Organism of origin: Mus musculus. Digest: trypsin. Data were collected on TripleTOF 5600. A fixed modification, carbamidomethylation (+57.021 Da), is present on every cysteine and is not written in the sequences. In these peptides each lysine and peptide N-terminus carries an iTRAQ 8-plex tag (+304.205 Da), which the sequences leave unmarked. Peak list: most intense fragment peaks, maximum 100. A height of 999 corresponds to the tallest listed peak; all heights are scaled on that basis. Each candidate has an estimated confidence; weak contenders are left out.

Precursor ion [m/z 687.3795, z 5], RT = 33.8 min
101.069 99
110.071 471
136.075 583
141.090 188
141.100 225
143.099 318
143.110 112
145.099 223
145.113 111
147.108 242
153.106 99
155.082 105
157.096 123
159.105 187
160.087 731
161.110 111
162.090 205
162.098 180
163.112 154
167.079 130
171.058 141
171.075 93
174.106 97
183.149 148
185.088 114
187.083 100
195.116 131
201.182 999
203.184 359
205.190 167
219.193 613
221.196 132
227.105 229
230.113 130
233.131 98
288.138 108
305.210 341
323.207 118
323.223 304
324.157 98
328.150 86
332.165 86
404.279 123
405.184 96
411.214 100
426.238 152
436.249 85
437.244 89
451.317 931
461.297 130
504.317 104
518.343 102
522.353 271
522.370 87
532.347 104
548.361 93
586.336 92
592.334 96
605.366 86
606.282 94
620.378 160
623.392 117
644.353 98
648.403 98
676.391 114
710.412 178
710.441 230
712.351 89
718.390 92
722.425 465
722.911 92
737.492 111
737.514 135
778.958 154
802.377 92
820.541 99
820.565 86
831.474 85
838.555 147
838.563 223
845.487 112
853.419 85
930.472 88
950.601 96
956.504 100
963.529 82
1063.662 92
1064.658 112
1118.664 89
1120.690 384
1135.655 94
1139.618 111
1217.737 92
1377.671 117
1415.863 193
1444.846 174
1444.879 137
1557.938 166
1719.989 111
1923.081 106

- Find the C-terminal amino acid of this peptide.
  Lysine (K).

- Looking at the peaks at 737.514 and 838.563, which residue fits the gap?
  It works out to 101.049, which fits threonine (T) (residue mass 101.048).

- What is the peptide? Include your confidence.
  KTPQGPPEIYSDTQFPSLQSTAK
Estimated confidence: 0.99

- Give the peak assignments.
  y1: 451.317
immonium Y: 136.075
b8^2: 722.425
b5: 1120.690
whole tag: 305.210
y2: 522.353
y4: 710.441
b2: 838.563
b9^2: 778.958
b1: 737.514
y3: 623.392
b4 M+1: 1064.658
b10: 1719.989
b4^2: 532.347
immonium Q: 101.069
b2-H2O: 820.541
internal-PPE: 324.157
internal-PQGPPE: 606.282
y8: 1135.655
b4: 1063.662
b6: 1217.737
y14-NH3^2: 930.472

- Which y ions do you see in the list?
  y1, y2, y3, y4 and y8.

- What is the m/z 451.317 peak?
  The identity of the m/z 451.317 peak is y1: the last residue (K), charge 1+.

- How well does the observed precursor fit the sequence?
  The theoretical m/z is 687.3814, which gives an error of -2.7 ppm.